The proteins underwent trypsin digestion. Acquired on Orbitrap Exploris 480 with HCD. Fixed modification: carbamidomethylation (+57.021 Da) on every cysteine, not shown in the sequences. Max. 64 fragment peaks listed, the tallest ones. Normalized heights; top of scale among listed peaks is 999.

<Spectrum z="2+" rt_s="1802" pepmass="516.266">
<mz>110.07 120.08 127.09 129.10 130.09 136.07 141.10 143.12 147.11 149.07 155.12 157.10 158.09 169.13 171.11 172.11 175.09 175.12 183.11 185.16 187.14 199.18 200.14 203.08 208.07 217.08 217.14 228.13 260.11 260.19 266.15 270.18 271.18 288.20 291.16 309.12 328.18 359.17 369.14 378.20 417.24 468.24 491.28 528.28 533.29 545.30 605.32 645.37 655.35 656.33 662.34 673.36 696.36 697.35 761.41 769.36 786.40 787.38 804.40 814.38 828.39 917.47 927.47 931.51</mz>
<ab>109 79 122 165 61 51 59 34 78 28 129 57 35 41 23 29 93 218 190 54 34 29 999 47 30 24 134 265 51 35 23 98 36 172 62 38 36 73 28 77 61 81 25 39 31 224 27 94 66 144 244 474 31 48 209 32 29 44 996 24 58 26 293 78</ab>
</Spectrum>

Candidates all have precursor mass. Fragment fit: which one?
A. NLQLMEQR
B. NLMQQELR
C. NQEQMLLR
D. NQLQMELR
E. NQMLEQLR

Which one? B, NLMQQELR. A count of matched b and y ions gives 4 for A, 9 for B, 3 for C, 4 for D and 4 for E.

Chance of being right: 99%
Peak identities: {"y1-NH3": 158.09, "y1": 175.12, "a2": 200.14, "b2": 228.13, "int MQ": 260.11, "y2-NH3": 271.18, "y2": 288.20, "y5-H2O^2": 328.18, "b3": 359.17, "y3": 417.24, "y4-NH3": 528.28, "y4": 545.30, "y5-H2O": 655.35, "y5-NH3": 656.33, "y5": 673.36, "y6": 804.40, "y7": 917.47}